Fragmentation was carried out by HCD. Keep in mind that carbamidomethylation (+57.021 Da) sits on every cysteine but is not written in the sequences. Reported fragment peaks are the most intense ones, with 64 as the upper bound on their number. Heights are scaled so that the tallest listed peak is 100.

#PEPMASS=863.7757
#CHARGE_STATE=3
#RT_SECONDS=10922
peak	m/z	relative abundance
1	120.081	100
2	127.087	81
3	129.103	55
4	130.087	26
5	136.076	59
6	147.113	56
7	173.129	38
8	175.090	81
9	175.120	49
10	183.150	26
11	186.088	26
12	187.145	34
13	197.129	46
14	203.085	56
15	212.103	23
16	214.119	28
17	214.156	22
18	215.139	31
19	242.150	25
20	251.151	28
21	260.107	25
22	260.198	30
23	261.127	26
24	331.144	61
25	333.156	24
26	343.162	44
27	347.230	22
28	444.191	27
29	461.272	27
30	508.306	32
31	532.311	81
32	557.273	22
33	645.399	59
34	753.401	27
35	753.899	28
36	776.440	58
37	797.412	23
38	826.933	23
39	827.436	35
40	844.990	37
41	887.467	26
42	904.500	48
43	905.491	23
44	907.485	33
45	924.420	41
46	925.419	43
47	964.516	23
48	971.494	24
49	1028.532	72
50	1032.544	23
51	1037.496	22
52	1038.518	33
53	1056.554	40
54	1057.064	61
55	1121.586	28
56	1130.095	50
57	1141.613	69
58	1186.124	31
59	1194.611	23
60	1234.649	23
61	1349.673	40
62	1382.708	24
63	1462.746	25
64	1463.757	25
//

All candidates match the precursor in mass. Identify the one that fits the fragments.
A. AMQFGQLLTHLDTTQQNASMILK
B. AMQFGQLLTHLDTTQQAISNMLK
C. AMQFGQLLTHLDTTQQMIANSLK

C

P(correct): 99%
Interpreted peaks:
120.081: imm. F
129.103: y1-H2O
130.087: y1-NH3
147.113: y1
175.090: a2
186.088: GQ internal
187.145: LT-CO internal
197.129: LT-H2O internal
203.085: b2
214.156: QL-CO internal
215.139: LT internal
242.150: QL internal
251.151: HL internal
260.107: MQ internal
260.198: y2
331.144: b3
333.156: QFG internal
347.230: y3
461.272: y4
532.311: y5
645.399: y6
776.440: y7
887.467: y8-NH3
904.500: y8
907.485: y16++
1032.544: y9
1056.554: y19++
1057.064: y19++ isotope
1121.586: y20-NH3++
1130.095: y20++
1234.649: y11
1349.673: y12
1462.746: y13
1463.757: y13 isotope